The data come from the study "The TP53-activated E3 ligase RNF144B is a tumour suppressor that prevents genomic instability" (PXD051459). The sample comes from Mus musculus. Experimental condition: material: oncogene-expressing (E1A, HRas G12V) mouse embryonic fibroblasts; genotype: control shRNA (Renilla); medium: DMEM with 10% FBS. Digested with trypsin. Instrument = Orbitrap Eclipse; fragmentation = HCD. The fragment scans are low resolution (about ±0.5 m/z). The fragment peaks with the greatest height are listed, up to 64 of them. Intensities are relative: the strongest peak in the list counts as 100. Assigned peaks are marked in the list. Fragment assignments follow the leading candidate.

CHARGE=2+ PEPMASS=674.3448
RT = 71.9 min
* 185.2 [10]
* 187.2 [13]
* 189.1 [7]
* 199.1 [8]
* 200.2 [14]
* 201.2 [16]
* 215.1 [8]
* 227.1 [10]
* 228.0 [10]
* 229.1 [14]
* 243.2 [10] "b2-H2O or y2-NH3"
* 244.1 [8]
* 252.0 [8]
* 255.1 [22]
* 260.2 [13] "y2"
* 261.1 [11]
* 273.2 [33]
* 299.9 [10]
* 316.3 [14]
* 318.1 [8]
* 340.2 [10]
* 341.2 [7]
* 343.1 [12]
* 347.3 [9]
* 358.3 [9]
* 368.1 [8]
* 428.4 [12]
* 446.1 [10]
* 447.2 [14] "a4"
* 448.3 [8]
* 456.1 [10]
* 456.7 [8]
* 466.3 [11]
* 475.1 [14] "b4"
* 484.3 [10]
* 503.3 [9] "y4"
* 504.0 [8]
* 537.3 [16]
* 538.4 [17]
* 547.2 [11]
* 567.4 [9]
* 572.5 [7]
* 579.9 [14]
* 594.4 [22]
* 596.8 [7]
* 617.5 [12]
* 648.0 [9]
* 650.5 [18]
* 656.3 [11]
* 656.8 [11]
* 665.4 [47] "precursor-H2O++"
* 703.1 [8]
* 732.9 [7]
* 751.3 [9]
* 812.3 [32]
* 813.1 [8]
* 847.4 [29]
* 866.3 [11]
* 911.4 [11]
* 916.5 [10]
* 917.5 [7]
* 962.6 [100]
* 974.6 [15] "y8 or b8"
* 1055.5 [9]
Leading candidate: EMLTQELENLK 90%
Mods: none
Chemical formula: C57H98N14O21S
Precursor mass error: -0.1 ppm
Protein match: Pericentrin (Pcnt, P48725)
Organism: Mus musculus
Observed mass: 1346.675 Da
Residues the ladder does not order: E1-T4, Q5-L7, E8-N9, L10-K11